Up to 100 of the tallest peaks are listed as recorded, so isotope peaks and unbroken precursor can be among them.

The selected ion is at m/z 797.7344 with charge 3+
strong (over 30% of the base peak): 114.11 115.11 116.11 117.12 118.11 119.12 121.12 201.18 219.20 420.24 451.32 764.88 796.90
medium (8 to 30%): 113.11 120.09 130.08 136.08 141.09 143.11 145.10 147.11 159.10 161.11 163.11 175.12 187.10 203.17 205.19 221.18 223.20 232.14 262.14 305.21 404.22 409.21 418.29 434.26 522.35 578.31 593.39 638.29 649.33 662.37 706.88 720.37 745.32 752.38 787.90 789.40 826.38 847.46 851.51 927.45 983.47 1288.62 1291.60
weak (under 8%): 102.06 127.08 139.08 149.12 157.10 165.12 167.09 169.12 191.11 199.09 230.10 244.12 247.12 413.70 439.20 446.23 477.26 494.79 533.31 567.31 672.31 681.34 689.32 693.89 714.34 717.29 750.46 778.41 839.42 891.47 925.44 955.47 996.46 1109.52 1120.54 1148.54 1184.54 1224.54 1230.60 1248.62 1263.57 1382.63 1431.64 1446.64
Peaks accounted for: y1 +R 175.12, y2 +G 232.14, y4 +VN(deam) 446.23, y6 +QD 689.32, y7 +H 826.38, y7^2 413.70, y8 +V 925.44, y11 +SFA 1230.60, y13 +NS 1431.64, b1 +(itraq8)-E 434.26, b3 +IN(deam) 662.37, b6 +GAG 847.46, b10 1248.62, E immonium 102.06, tag reporter 113.11, tag reporter 114.11, tag reporter 115.11, tag reporter 116.11, tag reporter 117.12, tag reporter 118.11, tag reporter 119.12
Proposed sequence: (itraq8)-EIN(deam)GAGINSSFAVHQDVN(deam)GR
ID confidence: high, 90%
Other possibilities: none in contention
Chemical formula: C94[13C]7H159N30[15N]O36
Calculated mass: 2390.1769 Da
Share of listed intensity explained: 29%
Bonds covered: 12 of 19
Neutral mass: 2390.181 Da
Residues whose order the peaks leave open: I2-N3, G4-G6, N8-S9, F11-A12, Q15-D16, V17-N18

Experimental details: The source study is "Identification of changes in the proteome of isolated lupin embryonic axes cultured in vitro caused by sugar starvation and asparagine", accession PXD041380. Organisms in this study: Lupinus albus and Lupinus mutabilis. The study asks how sugar starvation and asparagine feeding change the proteome of lupin embryonic axes, with a focus on lipid breakdown, peroxisomes and autophagy. Embryonic axes of white lupin and Andean lupin were isolated from imbibed seeds and cultured for 96 h in the dark on Heller medium with or without 60 mM sucrose, each with or without 35 mM asparagine. Proteins were compared by multiplexed iTRAQ labelling in three independent experiments. Sample details: material: embryonic axes; time: 96 h in vitro culture; medium: Heller medium. Enzymatic digestion was performed using trypsin. The measurements were made on Q Exactive.